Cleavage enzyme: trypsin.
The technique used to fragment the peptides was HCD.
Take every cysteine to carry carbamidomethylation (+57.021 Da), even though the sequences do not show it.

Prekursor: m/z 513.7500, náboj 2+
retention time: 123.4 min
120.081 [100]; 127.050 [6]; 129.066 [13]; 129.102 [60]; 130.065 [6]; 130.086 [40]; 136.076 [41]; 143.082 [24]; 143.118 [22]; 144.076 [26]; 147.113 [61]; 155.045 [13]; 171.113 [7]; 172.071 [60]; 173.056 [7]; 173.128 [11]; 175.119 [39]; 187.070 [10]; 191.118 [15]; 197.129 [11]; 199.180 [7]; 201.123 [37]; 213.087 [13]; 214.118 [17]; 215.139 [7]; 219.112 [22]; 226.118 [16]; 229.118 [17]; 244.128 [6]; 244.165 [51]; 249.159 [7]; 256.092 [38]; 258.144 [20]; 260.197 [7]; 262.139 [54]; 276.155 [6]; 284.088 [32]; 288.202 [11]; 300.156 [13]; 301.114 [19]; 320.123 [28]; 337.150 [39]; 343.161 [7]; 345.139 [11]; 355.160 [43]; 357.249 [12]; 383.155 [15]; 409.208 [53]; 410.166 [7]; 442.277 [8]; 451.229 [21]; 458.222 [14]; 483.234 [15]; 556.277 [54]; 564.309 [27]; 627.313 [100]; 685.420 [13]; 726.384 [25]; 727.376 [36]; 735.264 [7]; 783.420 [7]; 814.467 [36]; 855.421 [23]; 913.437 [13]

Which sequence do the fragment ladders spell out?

The precursor is at m/z 513.7500, its charge is 2+, and its neutral mass is 1025.485 Da.

y ladder as read from the C-terminus, with water plus a proton (19.018) as the base:
y1 147.113: +128.095 = K
y2 262.139: +115.026 = D
y3 409.208: +147.069 = F
y4 556.277: +147.069 = F
y5 627.313: +71.036 = A
y6 726.384: +99.071 = V
y7 855.421: +129.037 = E
Difference between MH+ and the last y ion: 171.07 = a gap that could be G + N

The b series goes from the N-terminus, and its starting value is a proton (1.007):
b? 172.071: +171.064 = a gap that could be G + N
b? 301.114: +129.043 = E

That gives <gap 171.064>EVAFFDK; these steps do not settle the rest.

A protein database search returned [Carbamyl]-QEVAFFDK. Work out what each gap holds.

171.064 = [Carbamyl]-Q (calculated 171.064)
Its calculated mass is 1025.482 Da, and the precursor gives 1025.485.

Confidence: 90%
Fragment ions: 147.113 y1 +K, 262.139 y2 +D, 409.208 y3 +F, 556.277 y4 +F, 627.313 y5 +A, 726.384 y6 +V, 855.421 y7 +E, 172.071 b1 +[Carbamyl]-Q, 301.114 b2 +E, 129.102 y1-H2O, 130.086 y1-NH3, 244.128 y2-H2O, 284.088 b2-NH3, 383.155 b3-NH3, 144.076 a1, 143.118 internal VA-CO, 171.113 internal VA, 191.118 internal AF-CO, 201.123 internal EV-CO, 219.112 internal AF, 229.118 internal EV, 300.156 internal EVA, 120.081 Imm-F